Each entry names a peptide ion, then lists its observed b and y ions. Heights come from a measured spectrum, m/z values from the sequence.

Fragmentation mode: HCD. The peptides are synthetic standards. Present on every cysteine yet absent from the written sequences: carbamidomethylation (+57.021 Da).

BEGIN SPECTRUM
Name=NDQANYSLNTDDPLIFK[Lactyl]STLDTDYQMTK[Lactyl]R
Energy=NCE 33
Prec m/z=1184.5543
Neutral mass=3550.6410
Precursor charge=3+
MZ        Abund     ion
=============================
1229.547  100       y9
1530.710  66        y12
898.445   62        y6
175.119   60        y1
1114.520  50        y8
1342.631  44        y10
1013.472  43        y7
230.077   40        b2
358.136   38        b3
1443.678  33        y11
607.323   28        y4
476.283   27        y3
429.173   20        b4
375.235   19        y2
END SPECTRUM

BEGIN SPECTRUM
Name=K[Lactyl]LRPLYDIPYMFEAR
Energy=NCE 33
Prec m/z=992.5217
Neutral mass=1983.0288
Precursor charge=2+
MZ        Abund     ion
=============================
958.536   100       b7
1026.508  71        y8
246.156   48        y2
1514.735  41        y12
470.309   30        b3
175.119   28        y1
1071.620  28        b8
913.424   24        y7
1738.887  15        b13
1141.535  9         y9
1304.598  9         y10
1331.736  8         b10
314.207   7         b2
1462.776  7         b11
584.840   6         b9^2+
1809.924  4         b14
1417.682  4         y11
536.313   4         b8^2+
479.771   4         b7^2+
843.509   3         b6
522.267   3         y4
375.199   3         y3
1609.845  3         b12
816.371   2         y6
1783.920  2         y14
680.445   2         b5
835.922   2         y13^2+
666.372   2         b10^2+
653.308   2         y5
731.892   1         b11^2+
END SPECTRUM

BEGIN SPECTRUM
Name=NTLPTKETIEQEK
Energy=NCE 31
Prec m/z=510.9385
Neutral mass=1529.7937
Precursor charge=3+
MZ        Abund     ion
=============================
601.817   100       y10^2+
147.113   52        y1
216.098   31        b2
658.359   28        y11^2+
876.431   22        y7
533.257   21        y4
276.155   17        y2
502.767   16        y8^2+
747.388   14        y6
646.341   13        y5
1105.573  9         y9
329.182   9         b3
553.290   7         y9^2+
404.214   7         y3
267.132   5         y4^2+
1004.526  5         y8
708.883   4         y12^2+
692.851   2         b12^2+
1202.626  1         y10
323.674   1         y5^2+
885.468   1         b8
655.377   1         b6
443.237   1         b8^2+
END SPECTRUM

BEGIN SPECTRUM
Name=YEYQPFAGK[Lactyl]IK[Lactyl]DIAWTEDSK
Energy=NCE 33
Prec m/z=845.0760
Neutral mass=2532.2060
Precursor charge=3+
MZ        Abund     ion
=============================
836.378   100       y7
293.113   94        b2
579.262   69        y5
765.341   65        y6
1064.490  60        y9
1264.606  42        y10
234.145   37        y2
949.463   36        y8
478.214   27        y4
349.172   27        y3
147.113   27        y1
456.177   23        b3
1377.690  21        y11
584.235   17        b4
1156.531  16        b9
899.393   14        b7
828.356   10        b6
956.415   8         b8
975.496   7         y16^2+
1269.615  7         b10
681.288   6         b5
1705.864  4         y14
1577.806  3         y12
1634.827  3         y13
175.090   2         y3^2+
END SPECTRUM

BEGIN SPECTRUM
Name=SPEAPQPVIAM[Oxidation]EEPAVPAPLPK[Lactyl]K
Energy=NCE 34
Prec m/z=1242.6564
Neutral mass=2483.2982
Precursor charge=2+
MZ        Abund     ion
=============================
444.282   100       y3
822.508   80        y7
654.419   42        y5
1089.667  35        y10
385.172   30        b4
314.135   25        b3
610.283   17        b6
1565.824  14        y14
185.092   12        b2
347.229   10        y2
919.488   8         b9
1347.752  7         y12
921.577   6         y8
1875.030  6         y17
1678.908  6         y15
725.456   5         y6
806.404   5         b8
1218.709  5         y11
990.525   4         b10
1395.646  4         b13
938.018   4         y17^2+
1050.574  4         y19^2+
1494.787  4         y13
482.225   4         b5
1266.604  3         b12
557.366   3         y4
1662.804  2         b16
147.113   2         y1
END SPECTRUM

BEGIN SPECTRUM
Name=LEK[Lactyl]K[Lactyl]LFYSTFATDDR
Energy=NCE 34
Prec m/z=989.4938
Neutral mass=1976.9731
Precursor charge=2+
MZ        Abund     ion
=============================
1222.537  100       y10
1335.622  84        y11
1075.469  71        y9
175.119   65        y1
290.146   57        y2
443.250   53        b3
912.406   50        y8
1535.738  27        y12
643.366   16        b4
825.374   16        y7
577.258   15        y5
724.326   15        y6
243.134   15        b2
506.221   11        y4
405.173   8         y3
1735.854  6         y13
756.450   5         b5
END SPECTRUM

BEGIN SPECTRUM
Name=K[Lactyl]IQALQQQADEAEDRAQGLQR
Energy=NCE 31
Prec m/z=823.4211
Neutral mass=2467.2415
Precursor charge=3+
MZ        Abund     ion
=============================
1078.028  100       y19^2+
1013.999  78        y18^2+
314.207   58        b2
978.480   55        y17^2+
921.938   49        y16^2+
442.266   41        b3
513.303   29        b4
857.909   25        y15^2+
793.880   25        y14^2+
636.818   24        y11^2+
729.850   16        y13^2+
175.119   16        y1
1134.570  13        y20^2+
626.387   10        b5
414.744   9         y7^2+
828.480   8         y7
472.257   8         y8^2+
694.332   7         y12^2+
473.283   5         y4
572.297   5         y10^2+
672.379   4         y6
1143.587  3         y10
1272.629  3         y11
303.178   3         y2
754.446   2         b6
943.507   2         y8
536.778   2         y9^2+
416.262   2         y3
601.342   1         y5
1147.572  1         b20^2+
882.504   1         b7
763.378   1         b13^2+
313.697   1         b5^2+
541.304   1         b9^2+
898.942   1         b15^2+
934.461   1         b16^2+
998.490   1         b17^2+
1196.627  1         b10
1010.563  1         b8
END SPECTRUM

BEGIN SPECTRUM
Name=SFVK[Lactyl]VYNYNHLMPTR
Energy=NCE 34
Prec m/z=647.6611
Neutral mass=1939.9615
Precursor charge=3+
MZ        Abund     ion
=============================
235.108   100       b2
373.219   90        y3
504.260   71        y4
1308.615  62        y10
654.811   59        y10^2+
704.346   48        y11^2+
617.344   47        y5
868.446   43        y7
754.403   42        y6
1145.552  41        y9
1031.509  33        y8
804.404   30        y12^2+
175.119   27        y1
1407.684  25        y11
573.280   23        y9^2+
334.176   14        b3
516.258   10        y8^2+
534.292   9         b4
377.705   9         y6^2+
853.938   8         y13^2+
434.727   6         y7^2+
398.716   4         b6^2+
317.184   3         b5^2+
276.167   3         y2
833.408   2         b13^2+
END SPECTRUM

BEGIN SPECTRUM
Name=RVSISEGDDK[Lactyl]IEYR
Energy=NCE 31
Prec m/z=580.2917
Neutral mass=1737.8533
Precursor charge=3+
MZ        Abund     ion
=============================
580.283   100       b10^2+
467.225   9         y3
175.119   7         y1
338.182   7         y2
272.166   4         b5^2+
456.293   3         b4
780.425   3         y5
959.443   3         b9
390.716   3         y5^2+
543.325   3         b5
844.416   2         b8
1067.500  2         y8
672.367   2         b6
1159.559  2         b10
448.230   1         y6^2+
365.198   1         b7^2+
895.452   1         y6
290.658   1         y4^2+
642.291   1         y10^2+
701.346   1         b12^2+
END SPECTRUM

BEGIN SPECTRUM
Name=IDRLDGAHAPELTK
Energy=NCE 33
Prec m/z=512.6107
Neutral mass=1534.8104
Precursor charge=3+
MZ        Abund     ion
=============================
229.118   100       b2
741.389   97        b7
588.294   66        b11^2+
439.728   65        b8^2+
475.246   59        b9^2+
587.340   58        y5
949.485   35        b9
658.377   33        y6
147.113   31        y1
613.330   25        b5
711.870   21        y13^2+
654.357   21        y12^2+
248.160   16        y2
398.222   16        y7^2+
878.448   15        b8
644.836   14        b12^2+
361.245   14        y3
523.773   11        b10^2+
462.251   10        y9^2+
670.352   9         b6
385.219   7         b3
294.174   6         y5^2+
490.287   5         y4
695.360   4         b13^2+
795.436   4         y7
1046.538  2         b10
1175.580  2         b11
923.495   2         y9
END SPECTRUM

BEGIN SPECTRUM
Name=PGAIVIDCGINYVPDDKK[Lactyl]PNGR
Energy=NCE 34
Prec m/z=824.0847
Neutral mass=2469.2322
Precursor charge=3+
MZ        Abund     ion
=============================
1098.554  100       y9
175.119   69        y1
226.119   49        b3
155.081   30        b2
549.781   29        y9^2+
443.236   28        y4
339.203   24        b4
886.474   16        y7
438.271   16        b5
643.352   11        y5
771.447   10        y6
501.254   9         y8^2+
END SPECTRUM

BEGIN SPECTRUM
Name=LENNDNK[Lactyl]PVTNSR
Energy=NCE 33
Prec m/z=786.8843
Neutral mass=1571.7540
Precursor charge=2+
MZ        Abund     ion
=============================
673.363   100       y6
477.242   19        y4
987.522   19        y8
873.479   15        y7
1102.549  12        y9
1216.592  9         y10
1330.635  9         y11
376.194   8         y3
243.134   8         b2
262.151   5         y2
576.310   4         y5
900.406   3         b7
175.119   3         y1
357.177   3         b3
586.247   2         b5
700.290   2         b6
471.220   1         b4
1459.677  1         y12
437.243   1         y7^2+
665.821   1         y11^2+
337.185   1         y6^2+
1096.527  1         b9
494.265   1         y8^2+
END SPECTRUM

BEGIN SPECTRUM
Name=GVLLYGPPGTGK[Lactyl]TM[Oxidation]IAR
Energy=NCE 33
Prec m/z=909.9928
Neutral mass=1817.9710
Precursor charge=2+
MZ        Abund     ion
=============================
270.181   100       b3
608.821   85        y11^2+
1273.657  64        y12
1216.635  44        y11
1119.583  43        y10
1436.720  25        y13
560.295   18        y10^2+
383.265   16        b4
157.097   15        b2
864.461   13        y7
175.119   10        y1
637.332   10        y12^2+
1022.530  10        y9
607.323   5         y5
246.156   5         y2
965.508   5         y8
1549.804  4         y14
506.276   2         y4
359.240   2         y3
546.329   2         b5
603.350   2         b6
END SPECTRUM

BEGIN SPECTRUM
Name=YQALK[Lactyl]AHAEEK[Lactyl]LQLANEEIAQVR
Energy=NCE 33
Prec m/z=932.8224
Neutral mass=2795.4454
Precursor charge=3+
MZ        Abund     ion
=============================
1029.532  100       y9
958.495   70        y8
1142.616  51        y10
1413.701  47        b11
292.129   33        b2
715.410   30        y6
473.283   29        y4
175.119   27        y1
707.354   27        b11^2+
1270.675  27        y11
844.452   25        y7
586.367   24        y5
1213.585  24        b10
363.166   18        b3
1526.785  18        b12
884.462   12        b7
884.467   12        b14^2+
827.925   11        b13^2+
1084.542  11        b9
402.246   11        y3
763.896   8         b12^2+
1383.759  8         y12
274.187   6         y2
1654.844  6         b13
955.500   6         b8
1253.169  5         y21^2+
476.250   3         b4
1838.965  3         b15
676.366   2         b5
END SPECTRUM